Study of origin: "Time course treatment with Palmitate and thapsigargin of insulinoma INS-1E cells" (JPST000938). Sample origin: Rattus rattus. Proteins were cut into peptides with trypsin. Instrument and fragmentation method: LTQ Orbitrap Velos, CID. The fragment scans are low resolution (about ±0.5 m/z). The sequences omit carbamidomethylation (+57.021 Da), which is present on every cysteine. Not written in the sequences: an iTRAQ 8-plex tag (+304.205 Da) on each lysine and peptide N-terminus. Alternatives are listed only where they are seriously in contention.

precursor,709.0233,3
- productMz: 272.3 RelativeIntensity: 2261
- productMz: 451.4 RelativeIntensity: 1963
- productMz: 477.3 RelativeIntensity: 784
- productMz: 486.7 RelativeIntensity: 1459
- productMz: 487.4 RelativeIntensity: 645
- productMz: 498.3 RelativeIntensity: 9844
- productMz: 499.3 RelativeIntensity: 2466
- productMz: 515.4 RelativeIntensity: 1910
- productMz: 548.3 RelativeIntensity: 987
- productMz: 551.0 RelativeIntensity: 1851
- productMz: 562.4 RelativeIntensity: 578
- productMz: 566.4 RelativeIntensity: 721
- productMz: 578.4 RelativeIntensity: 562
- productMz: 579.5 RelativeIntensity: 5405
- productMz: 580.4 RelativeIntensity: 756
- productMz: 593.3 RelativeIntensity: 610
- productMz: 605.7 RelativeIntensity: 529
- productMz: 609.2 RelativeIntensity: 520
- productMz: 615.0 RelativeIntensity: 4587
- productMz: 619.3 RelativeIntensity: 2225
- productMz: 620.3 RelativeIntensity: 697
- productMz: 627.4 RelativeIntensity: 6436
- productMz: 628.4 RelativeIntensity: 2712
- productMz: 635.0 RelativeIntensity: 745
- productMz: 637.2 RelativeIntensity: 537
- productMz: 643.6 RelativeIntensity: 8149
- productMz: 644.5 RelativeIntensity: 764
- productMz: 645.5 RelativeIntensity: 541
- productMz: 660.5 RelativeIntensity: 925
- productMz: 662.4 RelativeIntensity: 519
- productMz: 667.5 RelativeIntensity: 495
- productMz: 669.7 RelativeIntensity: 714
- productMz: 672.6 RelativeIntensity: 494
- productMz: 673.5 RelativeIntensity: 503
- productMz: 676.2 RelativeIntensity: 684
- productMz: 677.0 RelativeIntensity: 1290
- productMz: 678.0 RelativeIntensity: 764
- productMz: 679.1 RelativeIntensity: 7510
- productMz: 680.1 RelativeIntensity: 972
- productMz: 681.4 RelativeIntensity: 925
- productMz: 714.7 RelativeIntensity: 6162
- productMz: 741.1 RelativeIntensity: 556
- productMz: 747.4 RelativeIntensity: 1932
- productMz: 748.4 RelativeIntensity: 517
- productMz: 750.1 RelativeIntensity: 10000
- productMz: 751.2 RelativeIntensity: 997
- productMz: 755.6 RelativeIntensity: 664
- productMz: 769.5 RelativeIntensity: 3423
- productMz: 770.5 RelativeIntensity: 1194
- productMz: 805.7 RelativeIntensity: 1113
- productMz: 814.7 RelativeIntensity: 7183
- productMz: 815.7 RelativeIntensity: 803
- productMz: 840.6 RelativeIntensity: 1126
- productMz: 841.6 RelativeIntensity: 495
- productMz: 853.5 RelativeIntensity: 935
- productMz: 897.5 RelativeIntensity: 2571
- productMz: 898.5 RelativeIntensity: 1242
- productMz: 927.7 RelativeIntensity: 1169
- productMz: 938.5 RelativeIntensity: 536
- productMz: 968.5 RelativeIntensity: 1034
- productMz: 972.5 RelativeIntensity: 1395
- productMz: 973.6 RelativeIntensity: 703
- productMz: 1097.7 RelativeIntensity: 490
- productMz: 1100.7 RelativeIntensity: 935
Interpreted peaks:
| m/z | ion |
|---|---|
| 272.3 | y2+ |
| 451.4 | b8++ |
| 477.3 | b2+ |
| 486.7 | b9++ |
| 498.3 | y4+ |
| 499.3 | y4+ M+1 |
| 515.4 | b10++ |
| 548.3 | b3+ |
| 551.0 | b11++ |
| 579.5 | b12++ |
| 609.2 | y5-H2O+ |
| 615.0 | b13++ |
| 619.3 | b4+ |
| 620.3 | b4+ M+1 |
| 627.4 | y5+ |
| 628.4 | y5+ M+1 |
| 643.6 | b14++ |
| 662.4 | a5+ |
| 679.1 | b15++ |
| 714.7 | b16++ |
| 741.1 | b17-H2O++ |
| 747.4 | b6+ |
| 748.4 | b6+ M+1 |
| 750.1 | b17++ |
| 769.5 | y7+ |
| 770.5 | y7+ M+1 |
| 814.7 | b18++ |
| 840.6 | y8+ |
| 841.6 | y8+ M+1 |
| 897.5 | y9+ |
| 898.5 | y9+ M+1 |
| 927.7 | b20++ |
| 968.5 | y10+ |
| 972.5 | b9+ |
| 973.6 | b9+ M+1 |
| 1100.7 | b11+ |
ID: GDAAAGPGAGAGAGAAAEPEPR [confident, 99%]
Intensity explained: 84% | Backbone bonds with an ion: 16 of 21 | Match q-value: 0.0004 | Protein: Nucleoredoxin (Nxn, A0A8I6A4C2) | Protein positions: 62-83 | Precursor neutral mass: 2124.048 Da